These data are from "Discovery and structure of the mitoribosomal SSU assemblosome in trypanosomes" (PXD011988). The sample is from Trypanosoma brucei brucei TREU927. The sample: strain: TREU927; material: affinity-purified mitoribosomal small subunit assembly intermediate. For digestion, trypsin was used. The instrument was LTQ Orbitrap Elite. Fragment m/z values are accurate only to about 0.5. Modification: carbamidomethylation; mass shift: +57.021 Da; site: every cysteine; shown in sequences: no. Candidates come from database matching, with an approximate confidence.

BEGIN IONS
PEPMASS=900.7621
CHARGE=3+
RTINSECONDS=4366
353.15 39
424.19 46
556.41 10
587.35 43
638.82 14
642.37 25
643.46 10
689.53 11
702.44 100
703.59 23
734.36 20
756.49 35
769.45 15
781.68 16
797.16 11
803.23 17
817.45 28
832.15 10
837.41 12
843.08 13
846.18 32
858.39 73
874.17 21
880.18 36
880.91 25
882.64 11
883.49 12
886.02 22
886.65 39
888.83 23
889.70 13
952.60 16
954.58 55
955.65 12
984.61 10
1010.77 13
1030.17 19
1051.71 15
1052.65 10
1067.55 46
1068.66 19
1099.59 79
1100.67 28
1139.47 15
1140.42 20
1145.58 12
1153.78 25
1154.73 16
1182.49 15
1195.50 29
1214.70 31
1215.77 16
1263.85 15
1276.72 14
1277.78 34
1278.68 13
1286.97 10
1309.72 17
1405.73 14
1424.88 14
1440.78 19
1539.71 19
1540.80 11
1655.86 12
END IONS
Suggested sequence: none found
Precursor neutral mass: 2699.264 Da